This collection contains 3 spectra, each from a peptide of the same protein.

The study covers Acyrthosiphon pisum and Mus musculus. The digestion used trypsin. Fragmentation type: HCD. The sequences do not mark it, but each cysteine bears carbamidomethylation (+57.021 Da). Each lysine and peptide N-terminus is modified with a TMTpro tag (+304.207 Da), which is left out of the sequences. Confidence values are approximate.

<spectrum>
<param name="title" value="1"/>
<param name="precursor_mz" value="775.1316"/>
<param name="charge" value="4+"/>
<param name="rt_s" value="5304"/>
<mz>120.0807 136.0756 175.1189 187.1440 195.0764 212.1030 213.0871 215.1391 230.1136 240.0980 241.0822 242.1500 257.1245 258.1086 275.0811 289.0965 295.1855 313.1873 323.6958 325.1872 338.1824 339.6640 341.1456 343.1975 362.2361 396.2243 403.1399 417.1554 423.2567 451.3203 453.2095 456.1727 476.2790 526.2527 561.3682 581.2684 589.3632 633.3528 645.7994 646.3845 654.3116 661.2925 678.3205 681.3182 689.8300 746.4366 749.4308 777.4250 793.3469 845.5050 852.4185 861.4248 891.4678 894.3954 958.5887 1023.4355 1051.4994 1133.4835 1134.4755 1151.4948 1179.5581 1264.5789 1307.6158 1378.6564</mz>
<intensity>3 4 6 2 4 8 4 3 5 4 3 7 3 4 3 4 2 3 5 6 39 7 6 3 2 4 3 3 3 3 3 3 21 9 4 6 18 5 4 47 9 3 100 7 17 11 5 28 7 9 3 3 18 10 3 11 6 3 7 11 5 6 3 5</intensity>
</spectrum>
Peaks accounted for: y1+ +R at 175.1189; y2+ +Y at 338.1824; y3+ +D at 453.2095; y5+ +GA at 581.2684; y6+ +P at 678.3205; y6++ at 339.6640; y7+ +D at 793.3469; y8+ +T at 894.3954; y9+ +E at 1023.4355; y10+ +Q at 1151.4948; y11+ +I at 1264.5789; b1+ +G at 362.2361; b2+ +N at 476.2790; b3+ +L at 589.3632; b4+ +G at 646.3845; b5+ +M at 777.4250; b6+ +N at 891.4678; b7+ +C at 1051.4994; b8+ +Q at 1179.5581; b9+ +Q at 1307.6158; b10+ +A at 1378.6564; y6-NH3+ at 661.2925; y10-H2O+ at 1133.4835; y10-NH3+ at 1134.4755; a3+ at 561.3682; a5+ at 749.4308; int. TL-CO at 187.1440; int. QT-H2O at 212.1030; int. DP at 213.0871; int. TL at 215.1391; int. QT at 230.1136; int. QE-H2O at 240.0980; int. LQ at 242.1500; int. QQ at 257.1245; int. QE at 258.1086; int. NC at 275.0811; int. CQ at 289.0965; int. QAL at 313.1873; int. LQT-H2O at 325.1872; int. DPGA at 341.1456; int. LQT at 343.1975; int. NCQ at 403.1399; int. CQQ at 417.1554; imm. Y at 136.0756
Putative IDs:
1. GNLGMNCQQALQTLIQETDPGADYR [near certain]

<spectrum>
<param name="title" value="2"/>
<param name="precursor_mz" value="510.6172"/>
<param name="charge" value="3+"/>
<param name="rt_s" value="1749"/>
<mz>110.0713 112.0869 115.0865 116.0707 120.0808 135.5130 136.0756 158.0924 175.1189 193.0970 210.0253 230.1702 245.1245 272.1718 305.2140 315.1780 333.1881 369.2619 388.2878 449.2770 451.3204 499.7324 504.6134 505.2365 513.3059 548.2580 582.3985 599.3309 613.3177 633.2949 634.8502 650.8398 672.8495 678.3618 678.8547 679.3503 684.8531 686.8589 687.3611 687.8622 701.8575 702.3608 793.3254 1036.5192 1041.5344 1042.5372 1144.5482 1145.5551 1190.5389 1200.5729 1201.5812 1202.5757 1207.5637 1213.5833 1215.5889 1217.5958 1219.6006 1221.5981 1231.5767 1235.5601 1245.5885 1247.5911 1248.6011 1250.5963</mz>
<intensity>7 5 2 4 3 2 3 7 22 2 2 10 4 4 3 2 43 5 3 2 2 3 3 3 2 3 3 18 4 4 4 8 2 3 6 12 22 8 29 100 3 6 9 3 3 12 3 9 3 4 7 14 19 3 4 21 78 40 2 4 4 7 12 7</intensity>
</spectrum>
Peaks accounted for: y1+ +R at 175.1189; y3+ +AS at 333.1881; y5+ +GD at 505.2365; y6+ +Q at 633.2949; y7+ +C at 793.3254; b1++ +K at 369.2619; b2++ +C at 449.2770; b3++ +Q at 513.3059; b5++ +GD at 599.3309; b6++ +A at 634.8502; b7++ +S at 678.3618; y1-NH3+ at 158.0924; y2-NH3+ at 245.1245; y3-H2O+ at 315.1780; precursor-H2O+++ at 504.6134; imm. R-NH3 at 112.0869; intact tag at 305.2140
Putative IDs:
1. KCQGDASR [near certain]

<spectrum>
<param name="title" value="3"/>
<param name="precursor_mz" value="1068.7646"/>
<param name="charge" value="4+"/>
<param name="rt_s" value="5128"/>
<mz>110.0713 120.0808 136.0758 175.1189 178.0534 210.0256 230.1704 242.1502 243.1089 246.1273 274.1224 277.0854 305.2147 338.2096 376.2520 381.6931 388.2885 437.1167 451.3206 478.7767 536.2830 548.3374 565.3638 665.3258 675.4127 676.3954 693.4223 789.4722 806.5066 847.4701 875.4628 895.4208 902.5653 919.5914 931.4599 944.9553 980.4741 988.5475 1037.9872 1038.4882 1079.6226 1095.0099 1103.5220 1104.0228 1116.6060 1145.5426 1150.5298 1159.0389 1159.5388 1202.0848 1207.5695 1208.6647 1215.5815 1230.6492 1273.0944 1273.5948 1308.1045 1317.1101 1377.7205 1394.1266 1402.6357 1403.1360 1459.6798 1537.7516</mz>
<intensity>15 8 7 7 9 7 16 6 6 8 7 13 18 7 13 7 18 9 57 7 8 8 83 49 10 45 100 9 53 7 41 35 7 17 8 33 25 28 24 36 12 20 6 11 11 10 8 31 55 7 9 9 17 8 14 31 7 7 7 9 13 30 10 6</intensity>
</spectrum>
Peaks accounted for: y1+ +K at 451.3206; y2+ +N at 565.3638; y3+ +Q at 693.4223; y4+ +I at 806.5066; y5+ +L at 919.5914; y6+ +C at 1079.6226; y7+ +E at 1208.6647; b1+ +A at 376.2520; b2+ +C at 536.2830; b3+ +E at 665.3258; b5+ +PI at 875.4628; b6+ +I at 988.5475; b7+ +Q at 1116.6060; b8+ +N at 1230.6492; b9+ +F at 1377.7205; b10+ +C at 1537.7516; b12++ +HD at 895.4208; b13++ +V at 944.9553; b14++ +A at 980.4741; b15++ +D at 1037.9872; b16++ +N at 1095.0099; b17++ +Q at 1159.0389; b18++ +I at 1215.5815; b19++ +D at 1273.0944; b22++ +SGD at 1402.6357; y2-NH3+ at 548.3374; y3-H2O+ at 675.4127; y3-NH3+ at 676.3954; y5-NH3+ at 902.5653; b17-NH3++ at 1150.5298; b20-NH3++ at 1308.1045; b22-NH3++ at 1394.1266; a5+ at 847.4701; int. IQ at 242.1502; int. QN at 243.1089; int. CL-CO at 246.1273; int. CL at 274.1224; int. M[Oxidation]E at 277.0854; int. M[Oxidation]EC at 437.1167; imm. H at 110.0713; imm. F at 120.0808; intact tag at 305.2147; b15++ iso1 at 1038.4882; b17++ iso1 at 1159.5388; b19++ iso1 at 1273.5948; b22++ iso1 at 1403.1360
Putative IDs:
1. ACEPIIQNFCHDVADNQIDSGDLM[Oxidation]ECLIQNK [near certain]

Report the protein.
Golgi apparatus protein 1 (Glg1, Q61543, Mus musculus).

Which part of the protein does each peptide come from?
GNLGMNCQQALQTLIQETDPGADYR (470-494), KCQGDASR (562-569), ACEPIIQNFCHDVADNQIDSGDLMECLIQNK (691-721).

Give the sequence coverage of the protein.
The peptides cover 64 of the 1175 residues, i.e. 5%.